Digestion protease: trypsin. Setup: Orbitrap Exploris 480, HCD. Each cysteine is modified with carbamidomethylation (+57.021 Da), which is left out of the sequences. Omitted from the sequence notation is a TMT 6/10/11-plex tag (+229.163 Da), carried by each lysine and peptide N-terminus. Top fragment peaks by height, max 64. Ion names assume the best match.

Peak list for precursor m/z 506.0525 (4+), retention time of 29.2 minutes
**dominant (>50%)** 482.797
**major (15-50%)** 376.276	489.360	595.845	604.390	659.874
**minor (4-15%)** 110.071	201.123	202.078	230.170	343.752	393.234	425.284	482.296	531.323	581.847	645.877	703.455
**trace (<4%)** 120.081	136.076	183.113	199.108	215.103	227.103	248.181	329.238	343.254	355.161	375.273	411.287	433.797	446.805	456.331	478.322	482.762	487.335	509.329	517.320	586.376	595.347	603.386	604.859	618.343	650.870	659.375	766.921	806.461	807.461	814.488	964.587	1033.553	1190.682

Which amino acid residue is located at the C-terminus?
That is lysine (K).

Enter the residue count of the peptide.
Length: 11 residues.

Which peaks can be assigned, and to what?
136.076  immonium Y
199.108  internal PE-CO
215.103  internal VD
227.103  internal PE
230.170  cleaved tag
329.238  b1
343.752  b2^2
355.161  internal PEQ
376.276  y1
425.284  b3^2
482.797  b4^2
489.360  y2
531.323  b5^2
586.376  y3-H2O
595.845  b6^2
604.390  y3
650.870  b7-H2O^2
659.874  b7^2
703.455  y4
766.921  b9^2
814.488  y5-NH3
964.587  b4
1190.682  b6

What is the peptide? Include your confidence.
1. VKYDPEQVDLK, confident, 99%

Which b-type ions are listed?
b1, b2, b3, b4, b5, b6, b7 and b9.

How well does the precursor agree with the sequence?
Computed m/z 506.0526, giving -0.2 ppm error.

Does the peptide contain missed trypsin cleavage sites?
1, on the C-terminal side of K2.

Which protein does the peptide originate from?
Multifunctional fusion protein (msrB, A0A0N1KU59, Chryseobacterium indologenes), residues 109 to 119.